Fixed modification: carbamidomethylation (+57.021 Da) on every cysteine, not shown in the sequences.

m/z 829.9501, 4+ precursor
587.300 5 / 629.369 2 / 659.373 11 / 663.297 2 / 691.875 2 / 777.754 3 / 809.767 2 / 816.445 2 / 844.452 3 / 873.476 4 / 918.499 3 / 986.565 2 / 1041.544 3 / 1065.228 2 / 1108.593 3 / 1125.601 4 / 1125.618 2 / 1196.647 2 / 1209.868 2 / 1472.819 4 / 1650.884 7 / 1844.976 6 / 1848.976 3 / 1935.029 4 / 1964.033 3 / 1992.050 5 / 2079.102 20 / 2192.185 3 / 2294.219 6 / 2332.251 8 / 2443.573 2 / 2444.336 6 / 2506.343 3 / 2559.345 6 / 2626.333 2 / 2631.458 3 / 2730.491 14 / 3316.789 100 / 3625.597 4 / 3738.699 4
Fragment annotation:
659.373	y6
873.476	y8
986.565	y9
691.875	y13 2+
1844.976	y17
2079.102	y19
2192.185	y20
1196.647	y22 2+
2730.491	y25
587.300	b5
1125.618	b10
1472.819	b13
1935.029	b17
1992.050	b18
777.754	b21 3+
2444.336	b22
2559.345	b23
1964.033	y18-H2O
1108.593	b10-NH3
3316.789	parent
Sequences that fit: {"KTDELPQLVTLPHPN[+0.9840]LHGPEILDVPSTVQK": "fairly confident"}
Modifications: deamidation on N15
Theoretical neutral mass: 3315.7715 Da
Mass error: -0.0 ppm
Backbone bonds with an ion: 11 of 29
Species: Homo sapiens
Neutral mass: 3315.771 Da

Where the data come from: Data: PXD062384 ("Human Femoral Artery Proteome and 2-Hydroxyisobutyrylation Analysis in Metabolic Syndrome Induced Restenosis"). The specimen is from Homo sapiens. Enzymatic digestion was performed using trypsin. Mass spectrometer used: timsTOF Pro. These are deconvoluted peaks, so an ion of higher charge, the precursor included, can appear at its 1+ m/z.